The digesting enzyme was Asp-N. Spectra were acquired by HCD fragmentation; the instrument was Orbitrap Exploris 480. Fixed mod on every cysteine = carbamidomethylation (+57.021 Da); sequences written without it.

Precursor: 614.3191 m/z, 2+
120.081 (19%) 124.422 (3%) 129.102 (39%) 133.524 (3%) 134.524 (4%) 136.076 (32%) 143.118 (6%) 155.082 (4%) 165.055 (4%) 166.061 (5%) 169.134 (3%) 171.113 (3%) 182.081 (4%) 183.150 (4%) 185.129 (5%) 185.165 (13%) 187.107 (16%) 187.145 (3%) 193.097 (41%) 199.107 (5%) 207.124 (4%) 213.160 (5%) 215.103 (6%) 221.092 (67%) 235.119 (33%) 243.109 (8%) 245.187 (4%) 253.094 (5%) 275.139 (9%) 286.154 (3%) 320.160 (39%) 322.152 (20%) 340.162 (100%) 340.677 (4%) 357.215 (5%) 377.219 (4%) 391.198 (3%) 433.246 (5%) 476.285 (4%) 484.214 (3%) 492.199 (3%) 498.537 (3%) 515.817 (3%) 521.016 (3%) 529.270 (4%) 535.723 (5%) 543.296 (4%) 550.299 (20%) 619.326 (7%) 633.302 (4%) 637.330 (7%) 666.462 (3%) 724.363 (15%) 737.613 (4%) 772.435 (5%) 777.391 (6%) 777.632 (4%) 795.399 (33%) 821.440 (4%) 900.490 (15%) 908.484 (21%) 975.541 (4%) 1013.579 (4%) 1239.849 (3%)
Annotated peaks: 243.109 y2, 340.162 y3, 550.299 y5, 637.330 y6, 724.363 y7, 795.399 y8, 908.484 y9, 221.092 b2, 320.160 b3, 433.246 b4, 322.152 y3-H2O, 619.326 y6-H2O, 777.391 y8-H2O, 193.097 a2, 185.129 internal LA, 185.165 internal VL-CO, 207.124 internal PH-CO, 213.160 internal VL, 235.119 internal PH, 136.076 imm(Y)
Interpretation: GYVLASSPIPHS
Confidence in the match: secure
Formula: C56H86N14O17; Calculated mass: 1226.6295 Da; Precursor error: -4.8 ppm; Intensity explained: 66%; Cleavage: one end was not made by the enzyme